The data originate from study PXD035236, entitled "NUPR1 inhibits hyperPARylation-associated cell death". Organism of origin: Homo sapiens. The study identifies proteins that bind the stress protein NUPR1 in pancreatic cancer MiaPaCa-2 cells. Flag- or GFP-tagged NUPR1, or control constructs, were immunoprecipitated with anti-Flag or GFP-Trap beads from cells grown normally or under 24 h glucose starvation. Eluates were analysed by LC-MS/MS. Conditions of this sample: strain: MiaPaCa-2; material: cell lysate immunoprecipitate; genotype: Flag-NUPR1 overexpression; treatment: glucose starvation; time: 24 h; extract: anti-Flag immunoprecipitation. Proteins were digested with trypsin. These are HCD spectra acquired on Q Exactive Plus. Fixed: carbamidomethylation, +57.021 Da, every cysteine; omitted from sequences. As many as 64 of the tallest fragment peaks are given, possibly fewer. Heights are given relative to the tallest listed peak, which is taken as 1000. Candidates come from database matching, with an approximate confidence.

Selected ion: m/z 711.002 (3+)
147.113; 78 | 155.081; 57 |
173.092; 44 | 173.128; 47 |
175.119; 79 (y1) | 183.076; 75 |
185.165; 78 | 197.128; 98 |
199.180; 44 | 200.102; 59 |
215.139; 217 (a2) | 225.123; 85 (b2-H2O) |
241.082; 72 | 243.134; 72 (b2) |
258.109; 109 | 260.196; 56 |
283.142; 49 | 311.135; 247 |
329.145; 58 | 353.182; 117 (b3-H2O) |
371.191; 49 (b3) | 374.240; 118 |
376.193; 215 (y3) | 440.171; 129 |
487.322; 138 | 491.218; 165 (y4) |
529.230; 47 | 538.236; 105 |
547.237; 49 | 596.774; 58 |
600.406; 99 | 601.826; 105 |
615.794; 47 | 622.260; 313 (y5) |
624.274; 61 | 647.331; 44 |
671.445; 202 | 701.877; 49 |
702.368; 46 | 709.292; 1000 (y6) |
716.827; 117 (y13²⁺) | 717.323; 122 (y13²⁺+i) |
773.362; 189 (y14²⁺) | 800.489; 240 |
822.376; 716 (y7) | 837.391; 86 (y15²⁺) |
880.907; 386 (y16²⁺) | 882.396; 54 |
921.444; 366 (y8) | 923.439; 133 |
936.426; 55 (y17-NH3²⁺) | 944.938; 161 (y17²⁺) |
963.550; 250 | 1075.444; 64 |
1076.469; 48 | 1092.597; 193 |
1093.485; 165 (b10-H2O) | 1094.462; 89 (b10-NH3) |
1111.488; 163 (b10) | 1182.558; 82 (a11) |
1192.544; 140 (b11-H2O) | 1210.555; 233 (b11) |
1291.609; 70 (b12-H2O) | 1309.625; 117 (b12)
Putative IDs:
1) ELQSQISDTSVVLSMDNSR, carrying a sodium ion in place of a proton (+21.982 Da) at an undetermined site: fairly confident
Precursor neutral mass: 2129.984 Da